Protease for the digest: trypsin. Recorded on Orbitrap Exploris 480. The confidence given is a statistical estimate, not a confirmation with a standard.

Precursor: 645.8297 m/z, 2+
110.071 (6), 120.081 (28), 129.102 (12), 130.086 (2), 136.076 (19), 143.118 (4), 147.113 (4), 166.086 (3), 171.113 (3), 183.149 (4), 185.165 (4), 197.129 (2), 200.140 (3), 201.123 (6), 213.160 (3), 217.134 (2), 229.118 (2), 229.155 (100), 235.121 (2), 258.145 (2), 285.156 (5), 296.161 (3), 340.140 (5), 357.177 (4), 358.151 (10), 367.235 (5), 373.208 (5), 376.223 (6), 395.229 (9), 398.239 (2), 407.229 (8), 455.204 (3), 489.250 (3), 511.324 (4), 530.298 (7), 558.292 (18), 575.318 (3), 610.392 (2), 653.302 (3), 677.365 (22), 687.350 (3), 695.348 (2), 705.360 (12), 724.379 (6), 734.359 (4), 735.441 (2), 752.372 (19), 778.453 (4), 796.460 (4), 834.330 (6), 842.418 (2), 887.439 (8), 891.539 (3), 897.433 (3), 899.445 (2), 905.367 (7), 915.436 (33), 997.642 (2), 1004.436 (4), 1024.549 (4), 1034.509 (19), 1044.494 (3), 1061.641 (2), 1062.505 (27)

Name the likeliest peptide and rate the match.
GYHPPTVYFPL (0.99)

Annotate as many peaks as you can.
Imm-H = 110.07; Imm-F = 120.08; Imm-Y = 136.08; TV internal = 201.12; y2 = 229.16; HP internal = 235.12; PPT internal = 296.16; b3-H2O = 340.14; b3 = 358.15; y3 = 376.22; PPTV internal = 395.23; b4 = 455.20; PPTVY internal = 558.29; b6 = 653.30; PPTVYF internal = 705.36; a7 = 724.38; b7-H2O = 734.36; b7 = 752.37; a8 = 887.44; b8-H2O = 897.43; b8 = 915.44; a9 = 1034.51; b9-H2O = 1044.49; b9 = 1062.51

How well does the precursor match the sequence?
Calculated m/z 645.8295 implies an error of +0.3 ppm.

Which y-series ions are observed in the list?
y2 and y3.

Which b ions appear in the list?
b3, b4, b6, b7, b8 and b9.